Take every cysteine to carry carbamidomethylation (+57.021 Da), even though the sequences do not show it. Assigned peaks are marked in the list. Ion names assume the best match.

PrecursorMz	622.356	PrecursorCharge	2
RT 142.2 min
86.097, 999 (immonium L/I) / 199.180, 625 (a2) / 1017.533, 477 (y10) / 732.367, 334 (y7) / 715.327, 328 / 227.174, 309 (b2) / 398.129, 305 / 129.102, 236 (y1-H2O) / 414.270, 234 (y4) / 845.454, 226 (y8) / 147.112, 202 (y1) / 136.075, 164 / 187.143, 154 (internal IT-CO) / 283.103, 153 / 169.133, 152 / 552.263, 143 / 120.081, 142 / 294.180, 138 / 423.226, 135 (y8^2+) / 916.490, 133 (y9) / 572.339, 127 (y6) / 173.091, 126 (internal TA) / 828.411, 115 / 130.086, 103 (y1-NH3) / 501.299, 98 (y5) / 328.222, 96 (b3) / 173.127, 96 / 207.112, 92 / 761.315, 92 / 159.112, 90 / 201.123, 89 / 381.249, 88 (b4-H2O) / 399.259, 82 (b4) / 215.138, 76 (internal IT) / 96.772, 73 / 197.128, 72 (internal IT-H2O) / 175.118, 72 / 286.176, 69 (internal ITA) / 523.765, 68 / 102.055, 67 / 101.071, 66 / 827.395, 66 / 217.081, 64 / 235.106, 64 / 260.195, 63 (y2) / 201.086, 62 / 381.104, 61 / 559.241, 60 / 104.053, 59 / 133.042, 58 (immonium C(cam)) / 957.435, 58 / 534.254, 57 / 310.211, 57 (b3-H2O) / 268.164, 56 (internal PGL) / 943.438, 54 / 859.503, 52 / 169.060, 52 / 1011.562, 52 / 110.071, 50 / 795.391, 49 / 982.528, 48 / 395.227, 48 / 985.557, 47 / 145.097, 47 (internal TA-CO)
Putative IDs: {"LITALCASPGLK": "99%"}
Calculated monoisotopic mass: 1242.7006 Da
Backbone bonds with an ion: 9 of 11
Stretches of unproven order: P9-G10
Probable co-eluting peptide: EGNDLYEEFK, charge 2, m/z 622.28; its peaks: y2 294.180, y4 552.263, y5 715.327, y6 828.411, y7 943.438

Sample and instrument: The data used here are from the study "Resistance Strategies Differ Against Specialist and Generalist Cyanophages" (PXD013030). The sample: organism: Synechococcus; treatment: cyanophage infection. Digestion of the proteins employed trypsin. Measured on Q Exactive (HCD).